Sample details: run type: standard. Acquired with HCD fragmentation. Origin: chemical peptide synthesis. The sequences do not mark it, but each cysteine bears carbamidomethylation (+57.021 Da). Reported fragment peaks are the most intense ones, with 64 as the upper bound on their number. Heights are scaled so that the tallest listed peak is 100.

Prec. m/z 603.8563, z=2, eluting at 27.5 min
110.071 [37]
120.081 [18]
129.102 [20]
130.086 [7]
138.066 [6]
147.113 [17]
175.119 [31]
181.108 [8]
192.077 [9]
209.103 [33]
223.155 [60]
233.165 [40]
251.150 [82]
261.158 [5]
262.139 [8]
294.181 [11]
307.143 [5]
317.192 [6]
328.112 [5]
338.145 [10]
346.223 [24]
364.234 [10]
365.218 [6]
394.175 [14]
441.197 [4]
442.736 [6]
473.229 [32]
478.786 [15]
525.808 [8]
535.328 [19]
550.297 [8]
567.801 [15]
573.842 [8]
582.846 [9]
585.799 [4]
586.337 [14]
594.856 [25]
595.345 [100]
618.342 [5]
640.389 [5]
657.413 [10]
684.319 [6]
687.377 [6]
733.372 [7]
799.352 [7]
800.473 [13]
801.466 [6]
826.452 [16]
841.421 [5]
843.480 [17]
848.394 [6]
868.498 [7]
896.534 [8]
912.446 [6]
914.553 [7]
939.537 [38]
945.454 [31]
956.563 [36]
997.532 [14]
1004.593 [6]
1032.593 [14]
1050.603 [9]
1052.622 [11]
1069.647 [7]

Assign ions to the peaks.
595.345 prec-NH3²⁺; 251.150 b2; 223.155 a2; 939.537 y9-NH3; 110.071 imm(H); 956.563 y9; 175.119 y1; 594.856 prec-H2O²⁺; 346.223 b3-H2O; 535.328 y10²⁺; 843.480 y8; 826.452 y8-NH3; 478.786 y9²⁺; 1032.593 b10; 1052.622 y10-NH3; 364.234 b3; 657.413 y6; 550.297 b5; 1069.647 y10; 1004.593 a10; 317.192 y3; 640.389 y6-NH3

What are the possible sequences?
1. HLLGEALRAAR | near certain

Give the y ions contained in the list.
y1, y3, y6, y8, y9 and y10.

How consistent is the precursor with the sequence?
Error in ppm: -1.0 (calculated m/z 603.8569).

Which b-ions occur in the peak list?
b2, b3, b5 and b10.